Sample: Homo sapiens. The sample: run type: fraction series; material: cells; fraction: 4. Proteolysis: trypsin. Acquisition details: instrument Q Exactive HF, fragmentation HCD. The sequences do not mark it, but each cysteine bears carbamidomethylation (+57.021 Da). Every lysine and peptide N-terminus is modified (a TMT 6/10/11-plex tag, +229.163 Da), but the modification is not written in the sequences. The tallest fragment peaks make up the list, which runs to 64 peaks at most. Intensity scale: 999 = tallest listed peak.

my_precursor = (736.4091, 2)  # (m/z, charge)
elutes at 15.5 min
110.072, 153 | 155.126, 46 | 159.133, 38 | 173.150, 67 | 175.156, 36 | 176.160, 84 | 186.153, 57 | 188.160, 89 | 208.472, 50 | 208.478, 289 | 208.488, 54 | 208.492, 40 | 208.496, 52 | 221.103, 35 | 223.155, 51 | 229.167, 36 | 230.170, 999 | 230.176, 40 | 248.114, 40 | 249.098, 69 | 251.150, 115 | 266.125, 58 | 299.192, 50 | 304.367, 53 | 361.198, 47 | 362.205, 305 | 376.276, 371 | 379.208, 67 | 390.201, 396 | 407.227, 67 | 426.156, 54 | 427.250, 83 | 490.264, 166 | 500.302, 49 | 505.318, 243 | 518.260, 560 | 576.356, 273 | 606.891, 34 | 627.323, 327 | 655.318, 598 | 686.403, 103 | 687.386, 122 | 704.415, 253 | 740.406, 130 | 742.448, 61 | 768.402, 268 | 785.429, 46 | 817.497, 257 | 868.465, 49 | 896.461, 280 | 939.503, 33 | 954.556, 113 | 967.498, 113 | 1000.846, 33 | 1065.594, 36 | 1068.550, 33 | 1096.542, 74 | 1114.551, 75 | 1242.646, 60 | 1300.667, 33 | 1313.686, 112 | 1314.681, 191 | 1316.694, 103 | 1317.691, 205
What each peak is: 376.276 (y1 +K), 505.318 (y2 +E), 576.356 (y3 +A), 704.415 (y4 +Q), 817.497 (y5 +L), 954.556 (y6 +H), 390.201 (b1 +C), 518.260 (b2 +Q), 655.318 (b3 +H), 768.402 (b4 +L), 896.461 (b5 +Q), 967.498 (b6 +A), 1096.542 (b7 +E), 686.403 (y4-H2O), 687.386 (y4-NH3), 1065.594 (y7-NH3), 362.205 (a1), 490.264 (a2), 627.323 (a3), 740.406 (a4), 868.465 (a5), 939.503 (a6), 1068.550 (a7), 223.155 (internal HL-CO), 251.150 (internal HL), 266.125 (internal QH), 379.208 (internal QHL), 110.072 (imm H), 230.170 (cleaved tag)
Proposed peptides:
#1 CQHLQAEK (confidence 0.99)
Molecular formula: C57[13C]8H108N16[15N]2O18S; Calculated monoisotopic mass: 1470.8019 Da; Precursor mass error: +1.2 ppm; Cleavages seen: 7 of 7; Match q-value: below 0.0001; Species: Homo sapiens; Neutral mass: 1470.804 Da